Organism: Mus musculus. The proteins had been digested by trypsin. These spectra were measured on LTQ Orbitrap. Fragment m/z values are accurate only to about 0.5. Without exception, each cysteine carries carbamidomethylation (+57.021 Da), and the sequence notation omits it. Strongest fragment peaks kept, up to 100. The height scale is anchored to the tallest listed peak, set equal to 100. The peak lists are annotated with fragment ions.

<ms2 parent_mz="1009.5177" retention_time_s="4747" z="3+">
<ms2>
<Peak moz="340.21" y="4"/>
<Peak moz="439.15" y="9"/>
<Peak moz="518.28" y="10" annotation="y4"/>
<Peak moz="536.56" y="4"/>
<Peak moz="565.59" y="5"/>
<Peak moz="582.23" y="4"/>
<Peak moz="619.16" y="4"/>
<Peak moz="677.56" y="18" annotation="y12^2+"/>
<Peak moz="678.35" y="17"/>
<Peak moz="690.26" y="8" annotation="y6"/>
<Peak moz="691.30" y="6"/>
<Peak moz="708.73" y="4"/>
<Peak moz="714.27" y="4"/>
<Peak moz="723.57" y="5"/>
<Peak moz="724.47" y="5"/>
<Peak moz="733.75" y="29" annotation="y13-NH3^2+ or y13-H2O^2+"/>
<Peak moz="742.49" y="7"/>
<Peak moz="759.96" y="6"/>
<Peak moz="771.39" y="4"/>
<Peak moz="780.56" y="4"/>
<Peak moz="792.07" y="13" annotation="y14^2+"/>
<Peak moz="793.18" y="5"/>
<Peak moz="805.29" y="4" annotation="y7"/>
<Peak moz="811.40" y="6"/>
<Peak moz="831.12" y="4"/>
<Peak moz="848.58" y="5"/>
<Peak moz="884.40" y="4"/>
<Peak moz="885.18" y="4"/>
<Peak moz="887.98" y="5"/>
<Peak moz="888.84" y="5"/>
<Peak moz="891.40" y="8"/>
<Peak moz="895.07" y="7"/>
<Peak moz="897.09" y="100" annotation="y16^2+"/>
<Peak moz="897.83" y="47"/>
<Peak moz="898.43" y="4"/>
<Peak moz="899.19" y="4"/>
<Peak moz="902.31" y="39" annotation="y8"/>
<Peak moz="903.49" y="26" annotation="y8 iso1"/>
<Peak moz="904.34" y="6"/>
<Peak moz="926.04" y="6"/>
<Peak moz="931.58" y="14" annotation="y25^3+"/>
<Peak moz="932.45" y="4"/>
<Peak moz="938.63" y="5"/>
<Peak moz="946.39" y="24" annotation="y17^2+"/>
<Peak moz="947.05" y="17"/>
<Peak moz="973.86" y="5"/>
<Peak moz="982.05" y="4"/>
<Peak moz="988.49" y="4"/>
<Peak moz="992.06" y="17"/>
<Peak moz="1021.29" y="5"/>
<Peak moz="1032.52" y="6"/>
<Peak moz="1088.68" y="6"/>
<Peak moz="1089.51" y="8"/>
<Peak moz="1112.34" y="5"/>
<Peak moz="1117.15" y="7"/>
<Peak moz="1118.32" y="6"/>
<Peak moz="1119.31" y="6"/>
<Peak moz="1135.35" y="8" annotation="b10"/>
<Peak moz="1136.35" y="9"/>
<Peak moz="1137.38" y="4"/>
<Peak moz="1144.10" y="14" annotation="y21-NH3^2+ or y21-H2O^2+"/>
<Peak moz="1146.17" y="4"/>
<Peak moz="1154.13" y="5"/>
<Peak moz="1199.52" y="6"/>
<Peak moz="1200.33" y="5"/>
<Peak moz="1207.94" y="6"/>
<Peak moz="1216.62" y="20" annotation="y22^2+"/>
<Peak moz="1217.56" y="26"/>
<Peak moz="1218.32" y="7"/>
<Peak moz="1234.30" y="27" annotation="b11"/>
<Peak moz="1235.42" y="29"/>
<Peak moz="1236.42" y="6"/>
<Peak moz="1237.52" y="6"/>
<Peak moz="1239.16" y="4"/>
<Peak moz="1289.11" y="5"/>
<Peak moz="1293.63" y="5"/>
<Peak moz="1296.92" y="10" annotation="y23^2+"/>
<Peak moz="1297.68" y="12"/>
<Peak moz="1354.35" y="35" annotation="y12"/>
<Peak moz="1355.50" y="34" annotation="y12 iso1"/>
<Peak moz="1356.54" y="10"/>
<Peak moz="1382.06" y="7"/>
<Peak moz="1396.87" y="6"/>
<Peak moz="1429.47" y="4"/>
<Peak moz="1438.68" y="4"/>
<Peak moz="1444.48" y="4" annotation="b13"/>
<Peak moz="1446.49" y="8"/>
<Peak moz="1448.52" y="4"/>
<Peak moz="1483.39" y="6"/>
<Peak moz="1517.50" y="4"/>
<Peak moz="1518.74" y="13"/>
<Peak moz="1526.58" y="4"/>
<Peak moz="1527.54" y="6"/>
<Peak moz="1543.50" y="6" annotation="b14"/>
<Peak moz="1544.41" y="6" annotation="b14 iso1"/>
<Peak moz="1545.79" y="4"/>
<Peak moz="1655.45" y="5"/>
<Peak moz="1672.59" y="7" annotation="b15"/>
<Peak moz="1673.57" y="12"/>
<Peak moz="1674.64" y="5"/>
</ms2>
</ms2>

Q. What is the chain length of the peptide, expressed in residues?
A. It has 27 residues.

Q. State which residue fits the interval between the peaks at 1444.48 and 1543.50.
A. The step is 99.02; valine (V) has residue mass 99.07 and matches it.

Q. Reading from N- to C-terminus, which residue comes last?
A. K (lysine).

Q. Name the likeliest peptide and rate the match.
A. YASICQQNGIVPIVEPEILPDGDHDLK[Label:13C(6)]
Assignment confidence: 0.99

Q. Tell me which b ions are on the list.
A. b10, b11, b13, b14 and b15.

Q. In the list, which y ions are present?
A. y4, y6, y7, y8, y12, y14, y16, y17, y22, y23 and y25.

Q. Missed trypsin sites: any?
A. None.